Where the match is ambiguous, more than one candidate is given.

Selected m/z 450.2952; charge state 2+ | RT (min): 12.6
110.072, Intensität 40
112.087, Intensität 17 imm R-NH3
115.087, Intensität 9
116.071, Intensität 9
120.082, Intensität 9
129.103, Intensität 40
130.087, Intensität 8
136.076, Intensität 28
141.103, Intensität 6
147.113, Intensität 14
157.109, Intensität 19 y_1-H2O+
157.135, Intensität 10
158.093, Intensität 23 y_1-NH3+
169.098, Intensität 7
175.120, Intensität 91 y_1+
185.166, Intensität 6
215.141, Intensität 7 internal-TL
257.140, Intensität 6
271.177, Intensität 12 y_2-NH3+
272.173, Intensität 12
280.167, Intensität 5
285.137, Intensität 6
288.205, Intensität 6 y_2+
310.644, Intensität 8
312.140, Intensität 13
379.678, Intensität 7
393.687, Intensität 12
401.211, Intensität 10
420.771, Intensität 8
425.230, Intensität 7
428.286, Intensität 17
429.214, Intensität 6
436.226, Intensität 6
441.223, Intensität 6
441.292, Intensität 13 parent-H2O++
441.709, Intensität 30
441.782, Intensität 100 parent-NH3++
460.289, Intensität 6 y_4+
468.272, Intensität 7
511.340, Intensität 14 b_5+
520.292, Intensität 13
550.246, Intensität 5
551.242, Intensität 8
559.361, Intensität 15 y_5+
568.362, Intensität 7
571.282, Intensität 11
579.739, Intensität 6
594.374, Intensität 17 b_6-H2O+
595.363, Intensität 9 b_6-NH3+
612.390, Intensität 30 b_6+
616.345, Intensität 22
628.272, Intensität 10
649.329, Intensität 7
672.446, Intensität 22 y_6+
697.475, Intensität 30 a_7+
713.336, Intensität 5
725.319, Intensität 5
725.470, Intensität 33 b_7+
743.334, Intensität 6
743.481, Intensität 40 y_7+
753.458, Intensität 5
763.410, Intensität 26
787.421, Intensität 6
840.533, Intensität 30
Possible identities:
#1 RAIVATLR (confident)
PTMs: none | Calculated mass: 898.5712 Da | Precursor error: +5.1 ppm | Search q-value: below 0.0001 | Protein: Transcriptional regulatory protein zraR (DVU_3381, Q725P3) | Location: 422-429 | Observed mass: 898.576 Da | Order not fixed by the main ion series: none

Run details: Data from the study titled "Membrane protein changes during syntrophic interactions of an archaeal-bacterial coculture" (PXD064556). Species in the dataset: Nitratidesulfovibrio vulgaris str. Hildenborough and Methanococcus maripaludis S2. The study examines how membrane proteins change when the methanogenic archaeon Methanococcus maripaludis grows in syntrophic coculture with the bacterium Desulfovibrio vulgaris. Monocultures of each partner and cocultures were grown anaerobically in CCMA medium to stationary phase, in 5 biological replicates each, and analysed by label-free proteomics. Sample details: material: whole cells; medium: CCMA medium, anaerobic, 37 °C; time: stationary phase. For digestion, trypsin was used. Instrument: Orbitrap Exploris 480; fragmentation: HCD.